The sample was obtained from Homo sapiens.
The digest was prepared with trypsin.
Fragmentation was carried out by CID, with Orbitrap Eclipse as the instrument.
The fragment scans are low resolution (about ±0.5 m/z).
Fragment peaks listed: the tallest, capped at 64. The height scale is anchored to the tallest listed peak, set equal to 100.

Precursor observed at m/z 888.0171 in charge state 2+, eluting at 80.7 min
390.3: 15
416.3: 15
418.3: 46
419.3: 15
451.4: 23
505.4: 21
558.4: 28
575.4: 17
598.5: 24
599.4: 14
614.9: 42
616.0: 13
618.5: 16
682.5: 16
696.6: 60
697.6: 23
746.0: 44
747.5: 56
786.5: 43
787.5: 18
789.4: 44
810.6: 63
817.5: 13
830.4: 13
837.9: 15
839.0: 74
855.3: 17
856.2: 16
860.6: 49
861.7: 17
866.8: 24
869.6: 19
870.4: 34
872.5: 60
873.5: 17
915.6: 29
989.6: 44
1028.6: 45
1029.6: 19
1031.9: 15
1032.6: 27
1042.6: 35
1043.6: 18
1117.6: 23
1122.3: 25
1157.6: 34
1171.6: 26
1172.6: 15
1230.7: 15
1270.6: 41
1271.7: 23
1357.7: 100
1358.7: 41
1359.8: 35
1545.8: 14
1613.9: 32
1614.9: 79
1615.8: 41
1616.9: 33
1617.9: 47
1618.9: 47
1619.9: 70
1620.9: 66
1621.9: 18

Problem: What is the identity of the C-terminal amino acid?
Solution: Arginine, i.e. R.

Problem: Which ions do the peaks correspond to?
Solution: [(416.3, "y3 +LQR"), (786.5, "y6 +QLE"), (915.6, "y7 +E"), (1028.6, "y8 +I"), (1157.6, "y9 +E"), (1270.6, "y10 +L"), (1357.7, "y11 +S"), (418.3, "b1 +[+304.2071]-L"), (505.4, "b2 +S"), (618.5, "b3 +L"), (747.5, "b4 +E"), (860.6, "b5 +I"), (989.6, "b6 +E"), (1117.6, "b7 +Q"), (1230.7, "b8 +L"), (390.3, "a1"), (419.3, "b1 M+1"), (787.5, "y6 M+1"), (861.7, "b5 M+1"), (1029.6, "y8 M+1"), (1271.7, "y10 M+1"), (1358.7, "y11 M+1")]

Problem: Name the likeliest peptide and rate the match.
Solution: [+304.2071]-LSLEIEQLELQR - 99%

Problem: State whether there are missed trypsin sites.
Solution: Zero.

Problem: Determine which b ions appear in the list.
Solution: b1, b2, b3, b4, b5, b6, b7 and b8.

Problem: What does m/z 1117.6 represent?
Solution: The ion b7 gives the peak at m/z 1117.6; it corresponds to the first 7 residues (LSLEIEQ), charge 1+.

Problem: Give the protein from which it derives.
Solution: C4b-binding protein alpha chain (C4BPA, P04003), residues 574 to 585.